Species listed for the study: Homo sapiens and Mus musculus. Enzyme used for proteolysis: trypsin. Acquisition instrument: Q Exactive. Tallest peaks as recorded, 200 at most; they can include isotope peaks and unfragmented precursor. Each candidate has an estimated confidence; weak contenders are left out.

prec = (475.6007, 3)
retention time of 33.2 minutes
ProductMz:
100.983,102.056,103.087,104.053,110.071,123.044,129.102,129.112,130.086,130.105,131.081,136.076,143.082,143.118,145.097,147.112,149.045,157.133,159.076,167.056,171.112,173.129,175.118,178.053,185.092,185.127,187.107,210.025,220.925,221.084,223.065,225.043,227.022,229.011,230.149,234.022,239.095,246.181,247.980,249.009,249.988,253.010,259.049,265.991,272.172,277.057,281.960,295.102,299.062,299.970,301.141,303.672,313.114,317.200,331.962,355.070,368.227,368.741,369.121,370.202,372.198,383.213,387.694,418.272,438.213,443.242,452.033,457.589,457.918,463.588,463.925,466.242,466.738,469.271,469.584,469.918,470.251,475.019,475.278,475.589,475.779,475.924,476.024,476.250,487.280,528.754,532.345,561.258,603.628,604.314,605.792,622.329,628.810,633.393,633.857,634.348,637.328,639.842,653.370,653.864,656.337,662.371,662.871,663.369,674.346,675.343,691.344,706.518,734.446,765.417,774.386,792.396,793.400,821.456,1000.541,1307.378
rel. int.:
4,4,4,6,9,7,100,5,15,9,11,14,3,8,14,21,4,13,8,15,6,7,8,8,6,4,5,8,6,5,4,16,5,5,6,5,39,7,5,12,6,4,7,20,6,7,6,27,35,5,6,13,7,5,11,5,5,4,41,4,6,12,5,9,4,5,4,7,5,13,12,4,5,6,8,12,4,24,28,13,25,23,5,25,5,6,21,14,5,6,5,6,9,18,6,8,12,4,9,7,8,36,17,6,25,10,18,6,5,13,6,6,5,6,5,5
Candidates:
- TGGRVYGTTGTKVK (0.99)
Modified residues: none | Mass error: +1.4 ppm | Matched intensity: 31% | Backbone bonds with an ion: 8 of 13 | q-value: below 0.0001 | Protein's organism: Homo sapiens | Residues whose order the peaks leave open: G3-R4, V5-G7, G10-K12
Fragment matches:
147.112,y1
246.181,y2
532.345,y5
633.393,y6
317.200,y6^2
734.446,y7
633.857,y12^2
662.371,y13^2
159.076,b2
372.198,b4
691.344,b7
792.396,b8
639.842,b13^2
129.102,y1-H2O
130.086,y1-NH3
653.370,y13-H2O^2
653.864,y13-NH3^2
774.386,b8-H2O
387.694,b8-H2O^2
131.081,a2
469.918,precursor-NH3^3
129.112,immonium R
136.076,immonium Y
130.105,y1-H2O 13C
470.251,precursor-NH3^3 13C
662.871,y13^2 13C
663.369,y13^2 13C2
793.400,b8 13C